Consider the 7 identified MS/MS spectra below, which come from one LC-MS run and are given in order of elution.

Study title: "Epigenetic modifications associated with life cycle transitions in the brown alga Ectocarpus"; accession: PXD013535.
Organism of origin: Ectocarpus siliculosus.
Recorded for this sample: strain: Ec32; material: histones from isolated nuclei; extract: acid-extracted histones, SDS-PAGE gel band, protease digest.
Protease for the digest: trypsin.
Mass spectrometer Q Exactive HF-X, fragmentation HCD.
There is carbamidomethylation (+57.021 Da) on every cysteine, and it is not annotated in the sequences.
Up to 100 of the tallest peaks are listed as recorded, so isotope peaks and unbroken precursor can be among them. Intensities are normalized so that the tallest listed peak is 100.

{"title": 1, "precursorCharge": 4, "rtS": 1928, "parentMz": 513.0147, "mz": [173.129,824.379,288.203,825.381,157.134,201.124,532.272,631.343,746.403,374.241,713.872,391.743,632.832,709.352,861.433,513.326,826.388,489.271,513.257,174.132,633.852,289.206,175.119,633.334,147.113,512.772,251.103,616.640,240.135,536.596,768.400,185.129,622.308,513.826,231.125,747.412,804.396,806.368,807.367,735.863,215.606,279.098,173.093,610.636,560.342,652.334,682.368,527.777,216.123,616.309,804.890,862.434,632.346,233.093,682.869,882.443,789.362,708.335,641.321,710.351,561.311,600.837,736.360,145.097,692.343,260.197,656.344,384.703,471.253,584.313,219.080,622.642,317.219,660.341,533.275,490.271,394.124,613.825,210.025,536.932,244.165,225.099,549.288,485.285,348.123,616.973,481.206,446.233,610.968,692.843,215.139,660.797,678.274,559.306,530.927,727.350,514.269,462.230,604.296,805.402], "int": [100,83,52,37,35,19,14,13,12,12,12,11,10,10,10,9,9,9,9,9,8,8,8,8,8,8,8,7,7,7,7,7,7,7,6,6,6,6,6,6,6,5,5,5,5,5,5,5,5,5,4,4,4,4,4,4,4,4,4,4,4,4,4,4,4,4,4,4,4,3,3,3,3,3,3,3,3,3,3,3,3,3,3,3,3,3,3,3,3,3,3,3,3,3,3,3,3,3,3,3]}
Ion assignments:
ion	m/z
y2	288.203
a2	157.134
y4	532.272
y5	631.343
y8-H2O 2+	489.271
y2 isotope	289.206
y1	175.119
y14 3+	536.596
y6	768.400
b2	185.129
y16 3+	622.308
y14 2+	804.396
y13 2+	735.863
y14 2+ isotope	804.890
y5 isotope	632.346
y7	882.443
b12 2+	641.321
b5-H2O	561.311
y13 2+ isotope	736.360
y12 2+	692.343
y6 2+	384.703
b11 2+	584.313
y16 3+ isotope	622.642
y4 isotope	533.275
y14 3+ isotope	536.932
int. HVED	481.206
y12 2+ isotope	692.843
y13-NH3 2+	727.350
y10-H2O 2+	604.296
What it could be:
- AIEKHSGTETLNHVEDLR - 99%

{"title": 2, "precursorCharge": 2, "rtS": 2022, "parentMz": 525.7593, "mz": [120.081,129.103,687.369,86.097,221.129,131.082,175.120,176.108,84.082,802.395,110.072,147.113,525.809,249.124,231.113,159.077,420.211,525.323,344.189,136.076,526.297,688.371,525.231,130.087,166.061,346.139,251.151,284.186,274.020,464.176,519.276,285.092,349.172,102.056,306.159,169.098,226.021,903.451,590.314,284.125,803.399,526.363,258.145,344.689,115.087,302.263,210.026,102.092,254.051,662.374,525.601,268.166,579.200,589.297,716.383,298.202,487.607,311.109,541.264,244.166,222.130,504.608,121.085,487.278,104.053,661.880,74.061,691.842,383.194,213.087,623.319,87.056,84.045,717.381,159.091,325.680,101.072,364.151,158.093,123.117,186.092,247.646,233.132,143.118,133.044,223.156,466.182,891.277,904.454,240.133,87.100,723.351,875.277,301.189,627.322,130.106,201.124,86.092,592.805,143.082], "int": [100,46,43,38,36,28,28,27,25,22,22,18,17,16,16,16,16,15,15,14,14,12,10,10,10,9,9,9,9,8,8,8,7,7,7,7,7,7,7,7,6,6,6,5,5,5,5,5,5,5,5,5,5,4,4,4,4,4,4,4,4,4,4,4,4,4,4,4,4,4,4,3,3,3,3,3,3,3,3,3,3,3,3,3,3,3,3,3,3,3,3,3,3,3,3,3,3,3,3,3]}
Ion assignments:
ion	m/z
imm. F	120.081
y1-H2O	129.103
y7	687.369
a2	221.129
imm. K-NH3	84.082
y8	802.395
y1	147.113
b2	249.124
b2-H2O	231.113
y4	420.211
y7 2+	344.189
y7 isotope	688.371
y1-NH3	130.087
b3-H2O	346.139
y5	519.276
y3	349.172
y9	903.451
y6	590.314
int. DPA	284.125
y8 isotope	803.399
int. VAS	258.145
y7 2+ isotope	344.689
int. PAV	268.166
int. PAVASD	541.264
a2 isotope	222.130
imm. F isotope	121.085
imm. T	74.061
int. DPAV	383.194
b3	364.151
y9 isotope	904.454
int. VAS-H2O	240.133
y1-H2O isotope	130.106
What it could be:
- FTDPAVASDK - 99%

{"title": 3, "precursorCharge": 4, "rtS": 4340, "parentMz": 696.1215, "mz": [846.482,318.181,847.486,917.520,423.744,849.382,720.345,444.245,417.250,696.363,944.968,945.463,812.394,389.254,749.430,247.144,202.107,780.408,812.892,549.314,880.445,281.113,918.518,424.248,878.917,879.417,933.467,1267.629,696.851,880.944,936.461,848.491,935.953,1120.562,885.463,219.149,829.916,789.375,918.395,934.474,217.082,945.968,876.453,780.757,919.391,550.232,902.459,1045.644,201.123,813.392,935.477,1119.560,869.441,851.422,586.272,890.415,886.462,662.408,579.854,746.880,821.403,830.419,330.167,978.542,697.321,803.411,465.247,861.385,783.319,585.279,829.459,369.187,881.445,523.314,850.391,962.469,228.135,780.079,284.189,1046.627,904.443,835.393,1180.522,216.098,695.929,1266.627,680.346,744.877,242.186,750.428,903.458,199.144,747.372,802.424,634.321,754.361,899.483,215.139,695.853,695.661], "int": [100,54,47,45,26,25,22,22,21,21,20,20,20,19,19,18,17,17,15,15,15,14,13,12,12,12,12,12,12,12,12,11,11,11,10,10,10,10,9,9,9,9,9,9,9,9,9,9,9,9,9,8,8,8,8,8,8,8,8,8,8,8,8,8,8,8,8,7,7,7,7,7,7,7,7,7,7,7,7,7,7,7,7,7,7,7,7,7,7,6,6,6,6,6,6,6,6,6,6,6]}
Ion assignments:
ion	m/z
y7	846.482
y7 isotope	847.486
y8	917.520
y7 2+	423.744
b4	444.245
b13 2+	812.394
y6	749.430
y19 3+ isotope	780.408
b13 2+ isotope	812.892
y4	549.314
y8 isotope	918.518
y7 2+ isotope	424.248
y7 2nd isotope	848.491
b7	789.375
y14 2+	876.453
b8	902.459
b13 2+ 2nd isotope	813.392
y10 2+	579.854
y7-NH3	829.459
y9 2+	523.314
y19 3+	780.079
y6 isotope	750.428
b8 isotope	903.458
What it could be:
- KTVDPM[Oxidation]TLKEWYDIKAPSIFQVR - 99%

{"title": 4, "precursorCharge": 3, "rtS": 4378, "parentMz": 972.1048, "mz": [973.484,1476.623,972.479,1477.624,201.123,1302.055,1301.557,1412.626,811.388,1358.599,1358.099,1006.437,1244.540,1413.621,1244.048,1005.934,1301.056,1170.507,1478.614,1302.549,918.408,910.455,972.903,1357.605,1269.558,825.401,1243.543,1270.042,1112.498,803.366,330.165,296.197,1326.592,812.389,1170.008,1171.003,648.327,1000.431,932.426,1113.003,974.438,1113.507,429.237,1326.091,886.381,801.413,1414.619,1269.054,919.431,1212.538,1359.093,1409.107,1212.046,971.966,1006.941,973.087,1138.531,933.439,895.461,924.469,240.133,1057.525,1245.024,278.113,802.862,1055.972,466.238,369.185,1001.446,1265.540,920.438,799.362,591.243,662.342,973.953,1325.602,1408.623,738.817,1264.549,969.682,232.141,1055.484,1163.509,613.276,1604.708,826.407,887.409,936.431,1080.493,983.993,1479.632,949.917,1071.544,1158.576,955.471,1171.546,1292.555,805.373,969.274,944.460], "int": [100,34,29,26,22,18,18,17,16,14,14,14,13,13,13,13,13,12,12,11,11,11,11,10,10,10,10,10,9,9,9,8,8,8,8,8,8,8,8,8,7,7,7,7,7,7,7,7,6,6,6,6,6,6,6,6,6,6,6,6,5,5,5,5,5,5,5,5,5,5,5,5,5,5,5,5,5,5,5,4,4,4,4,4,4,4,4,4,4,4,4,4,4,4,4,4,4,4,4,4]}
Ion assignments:
ion	m/z
y12	1476.623
y12 isotope	1477.624
b2	201.123
y21 2+ 2nd isotope	1302.055
y21 2+ isotope	1301.557
y12-CH4SO	1412.626
y22 2+ 2nd isotope	1358.599
y22 2+ isotope	1358.099
y16 2+ isotope	1006.437
y20 2+ 2nd isotope	1244.540
y12-CH4SO isotope	1413.621
y20 2+ isotope	1244.048
y16 2+	1005.934
y21 2+	1301.056
y19 2+ isotope	1170.507
y21 2+ 3rd isotope	1302.549
y22 2+	1357.605
y21-CH4SO 2+ isotope	1269.558
y20 2+	1243.543
y18 2+	1112.498
y13 2+ isotope	803.366
int. TLD	330.165
b3-H2O	296.197
y19 2+	1170.008
y19 2+ 2nd isotope	1171.003
y8	1000.431
y18 2+ isotope	1113.003
y18 2+ 2nd isotope	1113.507
b4	429.237
y7	886.381
y12-CH4SO 2nd isotope	1414.619
y21-CH4SO 2+	1269.054
y22 2+ 3rd isotope	1359.093
y16 2+ 2nd isotope	1006.941
y13 2+	802.862
y4	466.238
y6	799.362
int. PDTYN	591.243
y22-CH4SO 2+	1325.602
y12 2+	738.817
y10	1264.549
y2	232.141
y17 2+	1055.484
y9	1163.509
y5	613.276
y13	1604.708
b8-NH3	887.409
y8-CH4SO	936.431
y18-CH4SO 2+	1080.493
y21-NH3 2+	1292.555
b7	805.373
What it could be:
- VTLDFDNVNYEKPDTYNSWM[Oxidation]AYGR - 99%

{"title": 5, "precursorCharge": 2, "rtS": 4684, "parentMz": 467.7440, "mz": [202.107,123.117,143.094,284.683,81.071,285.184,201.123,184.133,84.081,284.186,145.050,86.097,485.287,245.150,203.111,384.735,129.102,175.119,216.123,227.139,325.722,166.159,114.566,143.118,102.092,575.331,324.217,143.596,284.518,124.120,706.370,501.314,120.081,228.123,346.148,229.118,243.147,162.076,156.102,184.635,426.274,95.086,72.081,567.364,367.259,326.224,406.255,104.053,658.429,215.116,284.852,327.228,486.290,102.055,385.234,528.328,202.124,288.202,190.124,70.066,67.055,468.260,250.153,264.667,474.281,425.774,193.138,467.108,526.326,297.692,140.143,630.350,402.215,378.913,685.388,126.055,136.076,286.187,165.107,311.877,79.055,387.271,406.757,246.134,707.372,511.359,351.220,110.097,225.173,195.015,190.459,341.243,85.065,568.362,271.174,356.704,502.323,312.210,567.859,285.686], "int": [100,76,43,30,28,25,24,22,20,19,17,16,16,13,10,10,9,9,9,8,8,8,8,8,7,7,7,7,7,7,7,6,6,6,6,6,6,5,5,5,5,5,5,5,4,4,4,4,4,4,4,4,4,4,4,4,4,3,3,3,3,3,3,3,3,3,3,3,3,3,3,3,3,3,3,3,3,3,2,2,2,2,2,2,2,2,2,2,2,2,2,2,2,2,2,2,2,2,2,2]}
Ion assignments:
ion	m/z
a2	201.123
imm. L/I	86.097
y1	175.119
y4	575.331
y5	706.370
b2	229.118
imm. M	104.053
y3	474.281
y5 isotope	707.372
What it could be:
- DLMTLWR - 90%

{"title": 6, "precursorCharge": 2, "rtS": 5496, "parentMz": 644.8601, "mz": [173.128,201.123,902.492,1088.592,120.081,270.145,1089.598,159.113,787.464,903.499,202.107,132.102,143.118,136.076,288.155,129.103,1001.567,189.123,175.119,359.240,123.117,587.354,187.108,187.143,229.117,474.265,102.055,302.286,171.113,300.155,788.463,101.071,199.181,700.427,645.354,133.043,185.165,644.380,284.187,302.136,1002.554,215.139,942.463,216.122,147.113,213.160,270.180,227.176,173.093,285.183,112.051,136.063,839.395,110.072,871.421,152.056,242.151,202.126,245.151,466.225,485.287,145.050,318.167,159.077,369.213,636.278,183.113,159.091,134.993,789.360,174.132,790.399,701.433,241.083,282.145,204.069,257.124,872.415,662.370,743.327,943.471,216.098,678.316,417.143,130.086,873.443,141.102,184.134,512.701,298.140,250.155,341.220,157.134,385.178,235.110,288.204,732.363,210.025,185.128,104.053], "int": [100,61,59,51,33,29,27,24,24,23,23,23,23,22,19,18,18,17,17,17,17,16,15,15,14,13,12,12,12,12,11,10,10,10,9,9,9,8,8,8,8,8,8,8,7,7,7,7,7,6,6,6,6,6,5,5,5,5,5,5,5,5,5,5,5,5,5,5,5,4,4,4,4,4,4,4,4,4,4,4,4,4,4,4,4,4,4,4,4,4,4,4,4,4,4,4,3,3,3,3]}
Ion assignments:
ion	m/z
a2	173.128
b2	201.123
y8	902.492
y10	1088.592
b3-H2O	270.145
y10 isotope	1089.598
int. SV-CO	159.113
y7	787.464
y8 isotope	903.499
b3	288.155
y9	1001.567
y1	175.119
y3	359.240
y5	587.354
int. SV	187.108
int. LD	229.117
y4	474.265
int. LDA	300.155
y7 isotope	788.463
int. LL-CO	199.181
y6	700.427
int. SVD	302.136
int. LL	227.176
b2 isotope	202.126
b4-H2O	369.213
b2-H2O	183.113
a2 isotope	174.132
y6 isotope	701.433
int. AL-CO	157.134
y2	288.204
int. AL	185.128
What it could be:
- SLSVDSLLDALR - 99%

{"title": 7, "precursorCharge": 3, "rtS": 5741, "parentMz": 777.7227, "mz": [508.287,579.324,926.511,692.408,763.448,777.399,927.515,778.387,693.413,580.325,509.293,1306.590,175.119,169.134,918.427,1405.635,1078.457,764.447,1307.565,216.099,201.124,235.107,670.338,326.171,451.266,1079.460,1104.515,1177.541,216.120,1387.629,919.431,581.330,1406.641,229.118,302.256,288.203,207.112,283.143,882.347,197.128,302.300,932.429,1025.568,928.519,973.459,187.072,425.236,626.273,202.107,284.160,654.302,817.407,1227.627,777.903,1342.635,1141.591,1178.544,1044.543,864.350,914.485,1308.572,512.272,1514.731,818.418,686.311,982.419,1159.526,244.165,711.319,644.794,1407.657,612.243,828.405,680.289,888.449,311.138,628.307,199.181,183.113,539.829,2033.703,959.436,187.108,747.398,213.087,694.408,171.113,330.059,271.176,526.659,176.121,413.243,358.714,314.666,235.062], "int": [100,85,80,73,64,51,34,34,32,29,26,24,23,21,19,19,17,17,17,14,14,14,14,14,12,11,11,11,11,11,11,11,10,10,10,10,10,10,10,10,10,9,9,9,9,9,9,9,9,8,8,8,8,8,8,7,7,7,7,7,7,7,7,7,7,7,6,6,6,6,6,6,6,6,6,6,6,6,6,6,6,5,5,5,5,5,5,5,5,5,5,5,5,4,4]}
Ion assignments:
ion	m/z
y4	508.287
y5	579.324
y8	926.511
y6	692.408
y7	763.448
y8 isotope	927.515
y6 isotope	693.413
y5 isotope	580.325
y4 isotope	509.293
b13	1306.590
y1	175.119
int. PV-CO	169.134
b14	1405.635
y7 isotope	764.447
a2	201.124
int. YA	235.107
b7	670.338
b3	326.171
y3	451.266
b11	1104.515
b14-H2O	1387.629
y5 2nd isotope	581.330
b14 isotope	1406.641
b2	229.118
y2	288.203
int. YA-CO	207.112
int. PV	197.128
y9	1025.568
y8 2nd isotope	928.519
int. GE	187.072
b4	425.236
int. PVS	284.160
b8	817.407
y11	1227.627
b5	512.272
y14	1514.731
int. VS	187.108
int. DP	213.087
y2-NH3	271.176
y1 isotope	176.121
What it could be:
- LDPVSGTFTGESDVYALAGYLR - 99%